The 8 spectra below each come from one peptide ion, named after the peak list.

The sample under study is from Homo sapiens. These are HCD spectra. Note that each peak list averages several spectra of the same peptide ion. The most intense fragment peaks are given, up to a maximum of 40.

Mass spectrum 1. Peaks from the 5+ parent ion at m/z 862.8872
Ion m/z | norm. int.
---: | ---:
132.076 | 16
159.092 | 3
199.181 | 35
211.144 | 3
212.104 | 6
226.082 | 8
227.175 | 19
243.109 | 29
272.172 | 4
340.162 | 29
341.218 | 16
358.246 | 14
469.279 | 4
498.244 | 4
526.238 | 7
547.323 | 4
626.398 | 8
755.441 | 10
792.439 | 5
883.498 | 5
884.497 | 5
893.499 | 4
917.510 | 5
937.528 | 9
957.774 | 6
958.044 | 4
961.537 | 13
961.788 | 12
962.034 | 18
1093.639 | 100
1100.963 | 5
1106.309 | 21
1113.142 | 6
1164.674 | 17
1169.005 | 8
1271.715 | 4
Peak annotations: 1093.639 is y10 | 199.181 is a2 | 340.162 is internal NQP | 243.109 is internal NQ | 1106.309 is y31³⁺ | 227.175 is b2 | 1164.674 is y11 | 341.218 is b3 | 755.441 is y7 | 626.398 is y6 | 526.238 is internal PNQW | 212.104 is internal PN | 884.497 is y8 iso1 | 883.498 is y8 | 792.439 is y15²⁺ | 469.279 is b4 | 547.323 is y10²⁺ | 272.172 is y2 | 211.144 is internal PL | 159.092 is Imm-W
Candidate: LLNQPNQWPLVKATIGLIRNLALC(cam)PANHAPLQEAAVIPR (high, 90%)

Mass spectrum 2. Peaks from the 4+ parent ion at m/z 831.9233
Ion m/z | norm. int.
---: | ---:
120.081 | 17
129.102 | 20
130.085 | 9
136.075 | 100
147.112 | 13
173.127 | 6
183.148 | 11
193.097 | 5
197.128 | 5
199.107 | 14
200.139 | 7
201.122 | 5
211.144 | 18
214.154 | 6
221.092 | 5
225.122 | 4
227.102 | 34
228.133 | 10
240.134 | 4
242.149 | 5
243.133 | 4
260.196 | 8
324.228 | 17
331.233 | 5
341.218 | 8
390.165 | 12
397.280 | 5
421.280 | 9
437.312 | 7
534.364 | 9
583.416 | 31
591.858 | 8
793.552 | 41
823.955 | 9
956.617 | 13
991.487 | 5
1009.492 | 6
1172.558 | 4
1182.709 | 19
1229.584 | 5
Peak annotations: 136.075 is Imm-Y | 793.552 is y7 | 227.102 is internal PE | 583.416 is y5 | 129.102 is y1-H2O | 1182.709 is y10 | 211.144 is internal PL | 120.081 is Imm-F | 324.228 is internal LPL | 199.107 is internal PE-CO | 956.617 is y8 | 147.112 is y1 | 390.165 is internal PEY | 183.148 is internal PL-CO | 421.280 is internal PLPL | 130.085 is y1-NH3 | 534.364 is internal PLPLI | 591.858 is y10²⁺ | 260.196 is y2 | 437.312 is internal LPLI | 1009.492 is b8 | 221.092 is internal YG | 397.280 is y7²⁺ | 193.097 is internal YG-CO | 1229.584 is b10 | 991.487 is b8-H2O | 240.134 is b2-H2O | 1172.558 is b9
Candidate: EKYEQFALYGYATTADGYAPEYPLPLIIK (high, 90%)

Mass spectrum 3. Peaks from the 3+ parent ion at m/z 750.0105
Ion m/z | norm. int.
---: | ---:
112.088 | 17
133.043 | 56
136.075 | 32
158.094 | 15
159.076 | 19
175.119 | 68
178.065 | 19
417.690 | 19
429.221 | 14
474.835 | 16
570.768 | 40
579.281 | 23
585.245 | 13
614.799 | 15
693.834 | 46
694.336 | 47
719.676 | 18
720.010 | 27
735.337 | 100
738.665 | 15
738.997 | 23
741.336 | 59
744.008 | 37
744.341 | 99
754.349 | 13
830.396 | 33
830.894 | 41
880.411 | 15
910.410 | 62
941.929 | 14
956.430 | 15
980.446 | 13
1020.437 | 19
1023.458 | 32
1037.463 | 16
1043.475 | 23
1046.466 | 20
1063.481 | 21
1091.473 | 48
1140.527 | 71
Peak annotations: 744.341 is parent-NH3³⁺ | 1140.527 is y9-NH3 | 175.119 is y1 | 910.410 is y15²⁺ | 741.336 is y6 | 133.043 is Imm-C(cam) | 1091.473 is b10 | 694.336 is y12²⁺ iso1 | 693.834 is y12²⁺ | 830.894 is y14²⁺ iso1 | 570.768 is y9-NH3²⁺ | 744.008 is parent-H2O³⁺ | 830.396 is y14²⁺ | 136.075 is Imm-Y | 1043.475 is y8-NH3 | 579.281 is y9²⁺ | 1063.481 is a10 | 1020.437 is b9 | 159.076 is b2 | 112.088 is Imm-R-NH3 | 1037.463 is b18²⁺ | 158.094 is y1-NH3 | 880.411 is y7-NH3 | 614.799 is y10²⁺ | 429.221 is b4 | 585.245 is y4 | 754.349 is b13²⁺
Candidate: TGNRC(cam)C(cam)ISAAPYRGVSC(cam)YR (very high, 99%)

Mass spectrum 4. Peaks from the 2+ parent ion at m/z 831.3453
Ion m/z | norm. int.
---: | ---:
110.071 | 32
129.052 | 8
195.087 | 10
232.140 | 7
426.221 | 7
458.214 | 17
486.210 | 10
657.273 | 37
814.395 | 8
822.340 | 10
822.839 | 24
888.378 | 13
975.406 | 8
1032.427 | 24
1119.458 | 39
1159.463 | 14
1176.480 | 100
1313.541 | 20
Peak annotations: 1176.480 is y12 | 1119.458 is y11 | 657.273 is y13²⁺ | 110.071 is Imm-H | 822.839 is parent-NH3²⁺ | 1032.427 is y10 | 1313.541 is y13 | 458.214 is a4 | 1159.463 is y12-NH3 | 888.378 is y8 | 486.210 is b4 | 195.087 is internal HG | 822.340 is parent-H2O²⁺ | 975.406 is y9 | 426.221 is y4 | 232.140 is y2
Candidate: YGQHGSGSC(cam)QSSGHGR (very high, 99%)

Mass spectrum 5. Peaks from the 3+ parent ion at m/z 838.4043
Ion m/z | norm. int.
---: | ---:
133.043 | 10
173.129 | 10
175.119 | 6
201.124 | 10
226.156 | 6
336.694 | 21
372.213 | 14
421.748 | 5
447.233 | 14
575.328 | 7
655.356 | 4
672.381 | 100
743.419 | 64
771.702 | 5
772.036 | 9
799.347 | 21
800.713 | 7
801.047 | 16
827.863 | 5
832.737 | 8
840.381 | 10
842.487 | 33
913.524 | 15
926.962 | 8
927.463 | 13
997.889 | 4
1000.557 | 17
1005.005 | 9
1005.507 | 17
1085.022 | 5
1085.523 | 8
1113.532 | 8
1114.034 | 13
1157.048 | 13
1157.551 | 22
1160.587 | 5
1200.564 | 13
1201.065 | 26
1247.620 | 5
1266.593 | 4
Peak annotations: 672.381 is y6 | 743.419 is y7 | 842.487 is y8 | 1201.065 is y23²⁺ iso1 | 1157.551 is y22²⁺ iso1 | 336.694 is y6²⁺ | 1005.507 is y19²⁺ iso1 | 1000.557 is y10 | 801.047 is y23³⁺ iso1 | 913.524 is y9 | 372.213 is y7²⁺ | 447.233 is y4 | 1157.048 is y22²⁺ | 1114.034 is y21²⁺ iso1 | 927.463 is y17²⁺ iso1 | 1200.564 is y23²⁺ | 173.129 is a2 | 201.124 is b2 | 133.043 is Imm-C(cam) | 772.036 is y22³⁺ iso1 | 1005.005 is y19²⁺ | 1085.523 is y20²⁺ iso1 | 832.737 is parent-NH3³⁺ | 926.962 is y17²⁺ | 1113.532 is y21²⁺ | 575.328 is y5 | 800.713 is y23³⁺ | 175.119 is y1 | 226.156 is internal PK | 1160.587 is y11 | 771.702 is y22³⁺ | 1085.022 is y20²⁺ | 421.748 is y8²⁺ | 1247.620 is y12 | 1266.593 is b12 | 655.356 is y6-NH3
Candidate: ISSGC(cam)GVTRNFSSC(cam)SAVAPKTGNR (very high, 99%)

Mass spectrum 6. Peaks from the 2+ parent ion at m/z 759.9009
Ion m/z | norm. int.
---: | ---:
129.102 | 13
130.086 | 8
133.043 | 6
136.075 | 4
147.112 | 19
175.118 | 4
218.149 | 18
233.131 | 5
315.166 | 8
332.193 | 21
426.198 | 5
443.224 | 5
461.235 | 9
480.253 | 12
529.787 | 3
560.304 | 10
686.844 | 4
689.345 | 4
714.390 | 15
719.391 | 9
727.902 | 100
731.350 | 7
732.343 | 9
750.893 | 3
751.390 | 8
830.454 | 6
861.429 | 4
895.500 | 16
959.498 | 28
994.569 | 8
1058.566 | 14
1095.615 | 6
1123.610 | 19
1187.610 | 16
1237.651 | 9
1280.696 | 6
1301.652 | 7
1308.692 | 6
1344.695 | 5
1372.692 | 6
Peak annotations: 727.902 is parent-CH4SO²⁺ | 959.498 is b8 | 332.193 is y3 | 1123.610 is b10-CH4SO | 147.112 is y1 | 218.149 is y2 | 1187.610 is b10 | 895.500 is b8-CH4SO | 1058.566 is b9 | 129.102 is y1-H2O | 480.253 is b8²⁺ | 560.304 is y5 | 461.235 is y4 | 1237.651 is b11-CH4SO | 994.569 is b9-CH4SO | 751.390 is parent-NH3²⁺ | 130.086 is y1-NH3 | 315.166 is y3-NH3 | 1301.652 is b11 | 830.454 is b7 | 1308.692 is b12-CH4SO | 1372.692 is b12 | 233.131 is a2 | 443.224 is y4-H2O | 1344.695 is a12 | 861.429 is y8 | 686.844 is b12²⁺ | 689.345 is y6 | 529.787 is b9²⁺ | 750.893 is parent-H2O²⁺
Candidate: M(ox)IQRLTAEVENAK (very high, 99%)

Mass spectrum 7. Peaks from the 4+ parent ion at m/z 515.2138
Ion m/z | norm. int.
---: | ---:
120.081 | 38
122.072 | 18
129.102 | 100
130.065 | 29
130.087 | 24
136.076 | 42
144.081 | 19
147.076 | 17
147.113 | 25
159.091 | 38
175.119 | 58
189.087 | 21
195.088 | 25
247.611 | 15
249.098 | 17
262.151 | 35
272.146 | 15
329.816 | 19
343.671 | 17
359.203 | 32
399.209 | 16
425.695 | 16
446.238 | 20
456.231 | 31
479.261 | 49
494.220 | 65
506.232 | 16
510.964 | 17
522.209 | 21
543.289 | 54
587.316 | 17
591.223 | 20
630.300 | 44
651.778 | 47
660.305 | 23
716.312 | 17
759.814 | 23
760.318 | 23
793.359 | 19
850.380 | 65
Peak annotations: 494.220 is y9²⁺ | 850.380 is y8 | 175.119 is y1 | 651.778 is y12²⁺ | 630.300 is y6 | 136.076 is Imm-Y | 159.091 is Imm-W | 262.151 is y2 | 456.231 is y4 | 195.088 is internal HG | 760.318 is y14²⁺ iso1 | 759.814 is y14²⁺ | 522.209 is b4-H2O | 329.816 is y9³⁺ | 793.359 is y7 | 249.098 is b2-H2O | 510.964 is parent-NH3⁴⁺ | 425.695 is y8²⁺ | 399.209 is y3
Candidate: (ac)-HSSWSEGEEHGYSSGHSR (very high, 99%)

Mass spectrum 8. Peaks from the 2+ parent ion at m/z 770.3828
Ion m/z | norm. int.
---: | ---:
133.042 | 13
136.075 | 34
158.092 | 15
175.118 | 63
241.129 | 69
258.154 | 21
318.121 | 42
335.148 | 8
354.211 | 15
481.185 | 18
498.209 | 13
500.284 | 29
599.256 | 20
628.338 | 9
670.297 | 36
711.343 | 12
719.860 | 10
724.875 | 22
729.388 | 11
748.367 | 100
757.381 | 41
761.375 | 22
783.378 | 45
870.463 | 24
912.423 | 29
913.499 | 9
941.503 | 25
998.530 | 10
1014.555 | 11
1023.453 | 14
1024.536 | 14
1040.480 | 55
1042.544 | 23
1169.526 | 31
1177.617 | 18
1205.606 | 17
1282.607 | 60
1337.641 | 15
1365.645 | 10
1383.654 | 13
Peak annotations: 241.129 is b2-NH3 | 175.118 is y1 | 1282.607 is y10 | 1040.480 is y8 | 783.378 is y6 | 318.121 is y2-NH3 | 757.381 is b6 | 670.297 is y5 | 136.075 is Imm-Y | 1169.526 is y9 | 500.284 is b4 | 912.423 is y7 | 941.503 is b8 | 870.463 is b7 | 1042.544 is b9 | 761.375 is parent-H2O²⁺ | 258.154 is b2 | 599.256 is y4 | 1177.617 is a10 | 481.185 is y3-NH3 | 1205.606 is b10 | 1337.641 is a11 | 158.092 is y1-NH3 | 354.211 is b3-NH3 | 1024.536 is b9-H2O | 1023.453 is y8-NH3 | 498.209 is y3 | 133.042 is Imm-C(cam) | 711.343 is y11-NH3²⁺ | 729.388 is a6 | 1014.555 is a9 | 719.860 is y11²⁺ | 1365.645 is b11 | 913.499 is a8 | 628.338 is b5 | 335.148 is y2
Candidate: TRLEQEIATYC(cam)R (very high, 99%)